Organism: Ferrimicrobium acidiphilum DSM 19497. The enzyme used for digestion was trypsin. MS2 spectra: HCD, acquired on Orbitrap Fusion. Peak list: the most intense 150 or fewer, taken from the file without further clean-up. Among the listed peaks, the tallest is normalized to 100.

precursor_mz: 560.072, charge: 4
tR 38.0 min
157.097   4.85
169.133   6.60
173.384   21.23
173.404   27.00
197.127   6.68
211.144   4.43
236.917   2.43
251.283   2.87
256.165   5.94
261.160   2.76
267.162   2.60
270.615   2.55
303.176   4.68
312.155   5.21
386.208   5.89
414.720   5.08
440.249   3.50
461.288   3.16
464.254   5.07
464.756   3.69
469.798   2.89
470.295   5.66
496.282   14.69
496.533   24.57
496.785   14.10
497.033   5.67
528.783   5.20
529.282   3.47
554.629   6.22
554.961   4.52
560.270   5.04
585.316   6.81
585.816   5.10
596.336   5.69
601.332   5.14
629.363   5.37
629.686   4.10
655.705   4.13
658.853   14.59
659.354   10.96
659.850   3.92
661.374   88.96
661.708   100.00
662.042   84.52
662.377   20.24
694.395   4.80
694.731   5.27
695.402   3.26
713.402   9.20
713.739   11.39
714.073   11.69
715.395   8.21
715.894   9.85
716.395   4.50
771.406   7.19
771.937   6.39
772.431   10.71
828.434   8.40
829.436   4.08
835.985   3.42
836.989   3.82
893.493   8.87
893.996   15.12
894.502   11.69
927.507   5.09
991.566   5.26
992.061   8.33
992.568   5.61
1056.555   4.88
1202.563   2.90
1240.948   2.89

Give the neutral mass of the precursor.
2236.259 Da, i.e. (m/z − 1.00728) × 4.

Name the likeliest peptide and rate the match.
1) VGVPVDKILFIEVGPNKEQR (confidence 99%)

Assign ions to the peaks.
mz,ion
157.10,b2
169.13,internal VP-CO
197.13,internal VP
256.17,b3
261.16,internal LF
303.18,y2
312.16,internal PVD
386.21,y6++
414.72,y7++
440.25,internal PVDK
461.29,b9++
464.25,y8++
464.76,y8++ 13C
470.30,internal DKIL
496.28,y17++++
496.53,y17++++ 13C
496.79,y17++++ 13C2
497.03,y17++++ 13C3
528.78,y9++
529.28,y9++ 13C
585.32,y10++
585.82,y10++ 13C
658.85,y11++
659.35,y11++ 13C
659.85,y11++ 13C2
661.37,y17+++
661.71,y17+++ 13C
662.04,y17+++ 13C2
662.38,y17+++ 13C3
694.40,y18+++
694.73,y18+++ 13C
713.40,y19+++
713.74,y19+++ 13C
714.07,y19+++ 13C2
715.40,y12++
715.89,y12++ 13C
716.40,y12++ 13C2
771.41,y6
771.94,y13++
828.43,y7
829.44,y7 13C
835.99,y14++
893.49,y15++
894.00,y15++ 13C
894.50,y15++ 13C2
927.51,y8
991.57,y17++
992.06,y17++ 13C
992.57,y17++ 13C2
1056.56,y9